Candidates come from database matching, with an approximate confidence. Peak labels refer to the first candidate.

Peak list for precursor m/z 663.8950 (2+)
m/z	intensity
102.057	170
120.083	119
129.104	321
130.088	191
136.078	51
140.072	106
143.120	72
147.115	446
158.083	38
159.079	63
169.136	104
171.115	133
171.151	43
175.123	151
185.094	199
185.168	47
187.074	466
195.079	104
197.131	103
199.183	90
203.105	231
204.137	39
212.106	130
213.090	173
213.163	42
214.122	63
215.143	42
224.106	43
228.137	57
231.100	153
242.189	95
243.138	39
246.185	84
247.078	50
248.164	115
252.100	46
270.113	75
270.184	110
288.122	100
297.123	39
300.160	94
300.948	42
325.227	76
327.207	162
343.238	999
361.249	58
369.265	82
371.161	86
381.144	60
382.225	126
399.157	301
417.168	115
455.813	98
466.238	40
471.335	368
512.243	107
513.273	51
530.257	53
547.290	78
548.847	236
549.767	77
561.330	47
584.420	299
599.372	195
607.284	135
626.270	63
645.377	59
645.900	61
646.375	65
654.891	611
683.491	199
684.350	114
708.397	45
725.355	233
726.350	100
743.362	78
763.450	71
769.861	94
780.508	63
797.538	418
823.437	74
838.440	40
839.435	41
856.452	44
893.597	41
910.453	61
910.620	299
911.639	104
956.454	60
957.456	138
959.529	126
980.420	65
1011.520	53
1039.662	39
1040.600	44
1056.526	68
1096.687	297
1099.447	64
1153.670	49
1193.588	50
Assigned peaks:
| m/z | ion |
|---|---|
| 147.12 | y1 +K |
| 246.19 | y2 +V |
| 343.24 | y3 +P |
| 471.34 | y4 +K |
| 584.42 | y5 +L |
| 683.49 | y6 +V |
| 797.54 | y7 +N |
| 910.62 | y8 +L |
| 455.81 | y8^2 |
| 1039.66 | y9 +E |
| 1096.69 | y10 +G |
| 548.85 | y10^2 |
| 599.37 | y11^2 +T |
| 231.10 | b2 +ET |
| 288.12 | b3 +G |
| 417.17 | b4 +E |
| 530.26 | b5 +L |
| 743.36 | b7 +NV |
| 856.45 | b8 +L |
| 129.10 | y1-H2O |
| 130.09 | y1-NH3 |
| 325.23 | y3-H2O |
| 780.51 | y7-NH3 |
| 893.60 | y8-NH3 |
| 213.09 | b2-H2O |
| 270.11 | b3-H2O |
| 399.16 | b4-H2O |
| 512.24 | b5-H2O |
| 725.36 | b7-H2O |
| 838.44 | b8-H2O |
| 102.06 | a1 |
| 203.11 | a2 |
| 654.89 | prec-H2O^2 |
| 159.08 | TG internal |
| 169.14 | PV-CO internal |
| 185.17 | VL-CO internal |
| 187.07 | GE internal |
| 197.13 | PV internal |
| 213.16 | VL internal |
| 214.12 | NV internal |
| 215.14 | EL-CO internal |
| 228.14 | LN internal |
| 242.19 | LK internal |
| 243.14 | EL internal |
| 300.16 | GEL internal |
| 327.21 | LNV internal |
Potential peptides: {"ETGELNVLKPVK": 0.99}
Error: +15.0 ppm | Matched intensity: 67% | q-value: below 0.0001 | Order not fixed by the main ion series: none

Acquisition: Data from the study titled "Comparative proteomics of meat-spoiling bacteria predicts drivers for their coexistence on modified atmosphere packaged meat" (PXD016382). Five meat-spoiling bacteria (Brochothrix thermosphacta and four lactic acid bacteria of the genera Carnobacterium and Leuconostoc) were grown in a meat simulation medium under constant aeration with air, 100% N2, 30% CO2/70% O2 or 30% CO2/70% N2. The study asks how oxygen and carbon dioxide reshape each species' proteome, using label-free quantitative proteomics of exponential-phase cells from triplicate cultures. Experimental condition: material: bacterial cells; medium: meat simulation medium; time: exponential growth phase. Cleavage enzyme: trypsin. The spectra come from Q Exactive HF-X, and fragmentation was by HCD.